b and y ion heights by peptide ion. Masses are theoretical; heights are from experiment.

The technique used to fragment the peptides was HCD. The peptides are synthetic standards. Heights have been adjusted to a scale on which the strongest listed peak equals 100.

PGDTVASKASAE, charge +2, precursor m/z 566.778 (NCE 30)
148.060	23	y1
155.081	26	b2
219.098	21	y2
270.108	80	b3
306.130	6	y3
371.156	43	b4
377.167	5	y4
414.217	5	b9^2
457.733	9	b10^2
470.225	30	b5
493.251	9	b11^2
505.262	17	y5
541.262	19	b6
592.294	43	y6
628.294	8	b7
663.331	100	y7
756.389	9	b8
762.399	29	y8
827.426	9	b9
863.447	21	y9
914.458	10	b10
978.474	18	y10
985.495	8	b11
1035.495	42	y11

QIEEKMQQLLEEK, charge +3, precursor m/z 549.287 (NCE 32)
147.113	72	y1
242.150	17	b2
259.645	4	y4^2
276.155	100	y2
316.187	2	y5^2
405.198	45	y3
444.218	6	b7^2
509.766	4	y8^2
518.282	94	y4
564.790	2	b9^2
573.813	38	y9^2
631.366	66	y5
638.334	26	y10^2
702.856	43	y11^2
750.374	2	b12^2
759.425	43	y6
887.483	30	y7
1018.524	30	y8
1146.619	4	y9

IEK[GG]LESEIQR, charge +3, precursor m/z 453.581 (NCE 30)
175.119	27	y1
208.634	6	y3^2
243.134	29	b2
303.178	45	y2
316.672	2	y5^2
364.203	2	b5^2
416.262	74	y3
485.272	25	b3
545.304	38	y4
558.804	13	y8^2
598.356	8	b4
623.325	4	y9^2
632.336	100	y5
727.398	5	b5
761.379	45	y6
814.430	3	b6
874.463	31	y7
943.473	3	b7

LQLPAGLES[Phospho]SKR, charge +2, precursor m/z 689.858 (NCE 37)
175.119	18	y1
242.150	100	b2
303.214	12	y2
355.234	7	b3
512.745	9	y9^2
557.244	2	y4
633.316	7	y11^2
686.287	1	y5
856.392	5	y7
1024.482	17	y9
1137.566	2	y10

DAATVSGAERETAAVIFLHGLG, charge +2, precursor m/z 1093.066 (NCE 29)
258.108	3	b3
359.156	6	b4
383.204	84	y4
496.288	23	y5
630.297	7	b13^2
643.356	26	y6
665.815	57	b14^2
715.350	52	b15^2
756.440	18	y7
771.892	28	b16^2
845.426	20	b17^2
855.509	7	y8
864.457	5	y17^2
901.968	6	b18^2
926.546	4	y9
970.497	69	b19^2
999.008	100	b20^2
1000.034	5	y20^2
1035.553	23	y21^2
1055.550	90	b21^2
1259.586	5	b13
1330.623	9	b14
1429.692	13	b15
1542.776	5	b16

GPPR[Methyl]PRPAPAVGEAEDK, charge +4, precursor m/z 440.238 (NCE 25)
147.113	2	y1
155.081	2	b2
262.140	7	y2
324.645	2	y6^2
374.180	2	y7^2
391.182	3	y3
422.251	14	b4
462.219	18	y4
470.777	1	b9^2
506.296	100	b10^2
535.290	1	y15^3
555.830	21	b11^2
584.341	18	b12^2
591.262	5	y5
648.284	27	y6
648.862	6	b13^2
747.352	2	y7

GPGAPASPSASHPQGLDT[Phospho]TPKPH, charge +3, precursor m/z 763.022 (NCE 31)
155.081	19	b2
156.077	10	y1
212.103	63	b3
253.130	100	y2
283.140	92	b4
380.193	5	b5
451.230	7	b6
478.277	48	y4
538.262	5	b7
635.795	13	y11^2
704.324	4	y12^2
760.339	10	y6
875.401	29	y16^2
918.917	18	y17^2
1002.962	85	y19^2
1017.475	13	b12
1045.471	5	y9
1066.992	7	y21^2
1270.583	18	y11

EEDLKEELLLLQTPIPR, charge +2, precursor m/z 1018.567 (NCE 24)
175.119	4	y1
272.172	28	y2
374.119	13	b3
482.309	38	y4
487.203	17	b4
583.356	65	y5
615.298	9	b5
711.415	72	y6
744.341	20	b6
775.469	31	y13^2
824.499	100	y7
832.011	54	y14^2
873.384	26	b7
889.525	20	y15^2
937.583	70	y8
954.046	10	y16^2
986.468	36	b8
1050.667	54	y9
1099.552	43	b9
1163.751	31	y10
1212.636	52	b10
1292.794	29	y11
1325.720	42	b11
1421.836	57	y12
1453.778	29	b12
1549.931	11	y13
1554.826	17	b13
1764.963	12	b15

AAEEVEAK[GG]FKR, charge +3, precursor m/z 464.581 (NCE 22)
143.081	18	b2
272.124	3	b3
382.232	3	y5^2
401.167	2	b4
446.754	8	y6^2
496.288	17	y7^2
560.809	32	y8^2
625.330	100	y9^2
660.849	27	y10^2
763.457	1	y5
892.500	1	y6

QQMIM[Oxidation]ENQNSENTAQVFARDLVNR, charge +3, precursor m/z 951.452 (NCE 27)
175.119	16	y1
257.124	54	b2
289.162	6	y2
388.165	24	b3
495.778	10	y8^2
501.314	36	y4
545.312	12	y9^2
616.341	8	y5
644.860	16	y11^2
695.383	8	y12^2
752.405	22	y13^2
816.926	12	y14^2
860.442	50	y15^2
917.464	60	y16^2
981.493	52	y17^2
1038.515	94	y18^2
1103.036	100	y19^2
1176.553	70	y20^2
1233.095	20	y21^2
1298.616	24	y22^2

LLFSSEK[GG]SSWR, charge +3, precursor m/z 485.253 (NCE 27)
175.119	6	y1
227.175	32	b2
361.198	7	y2
374.244	2	b3
389.204	8	y5^2
448.230	14	y3
453.725	4	y6^2
461.276	2	b4
497.241	27	y7^2
535.262	40	y4
540.757	34	y8^2
614.291	100	y9^2
670.833	21	y10^2
777.400	15	y5
906.443	8	y6
993.475	16	y7
1080.507	13	y8

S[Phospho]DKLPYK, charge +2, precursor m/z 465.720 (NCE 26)
147.113	47	y1
283.033	2	b2
310.176	13	y2
311.136	1	b5^2
324.708	25	y5^2
382.221	29	y6^2
407.229	97	y3
411.128	6	b3
520.313	100	y4
524.212	13	b4
621.264	3	b5
648.408	12	y5
763.435	2	y6
784.328	7	b6

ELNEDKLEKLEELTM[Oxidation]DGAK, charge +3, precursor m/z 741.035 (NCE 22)
147.113	23	y1
243.134	28	b2
275.171	19	y3
537.234	40	y5
550.285	22	b9^2
561.771	11	y10^2
606.827	35	b10^2
638.281	100	y6
671.348	73	b11^2
735.870	66	b12^2
751.365	60	y7
792.412	57	b13^2
842.936	33	b14^2
880.408	90	y8
989.986	89	y17^2
1002.478	14	b17^2
1009.451	93	y9
1037.996	23	b18^2
1099.563	23	b9
1122.535	19	y10